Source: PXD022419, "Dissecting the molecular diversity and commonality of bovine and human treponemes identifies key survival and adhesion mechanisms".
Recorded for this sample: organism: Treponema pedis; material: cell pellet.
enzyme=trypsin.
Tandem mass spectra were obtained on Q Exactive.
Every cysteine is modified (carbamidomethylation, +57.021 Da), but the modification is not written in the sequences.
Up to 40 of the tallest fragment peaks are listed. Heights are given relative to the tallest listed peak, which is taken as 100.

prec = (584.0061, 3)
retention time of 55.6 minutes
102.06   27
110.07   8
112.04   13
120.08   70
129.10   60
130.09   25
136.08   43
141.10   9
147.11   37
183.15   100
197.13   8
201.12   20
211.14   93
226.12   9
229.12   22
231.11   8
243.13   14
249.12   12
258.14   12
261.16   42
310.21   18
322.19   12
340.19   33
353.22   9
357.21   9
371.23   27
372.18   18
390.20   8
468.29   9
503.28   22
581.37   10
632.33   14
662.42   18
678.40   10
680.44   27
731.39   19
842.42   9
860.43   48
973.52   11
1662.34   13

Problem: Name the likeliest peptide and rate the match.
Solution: EKLPLVPLEVELENK
Assignment confidence: 0.99

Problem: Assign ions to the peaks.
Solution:
a1+	102.06
y1-H2O+	129.10
y1-NH3+	130.09
y1+	147.11
internal LP-CO	183.15
internal VP	197.13
internal EV-CO	201.12
internal LP	211.14
internal EV	229.12
internal LE	243.13
b2+	258.14
y2+	261.16
internal PLV	310.21
internal PLE	340.19
b3-H2O+	353.22
b3+	371.23
y3-H2O+	372.18
y3+	390.20
b4+	468.29
y4+	503.28
b5+	581.37
y5+	632.33
b6-H2O+	662.42
b6+	680.44
y6+	731.39
y7-H2O+	842.42
y7+	860.43
y8+	973.52

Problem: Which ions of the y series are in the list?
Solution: y1, y2, y3, y4, y5, y6, y7 and y8.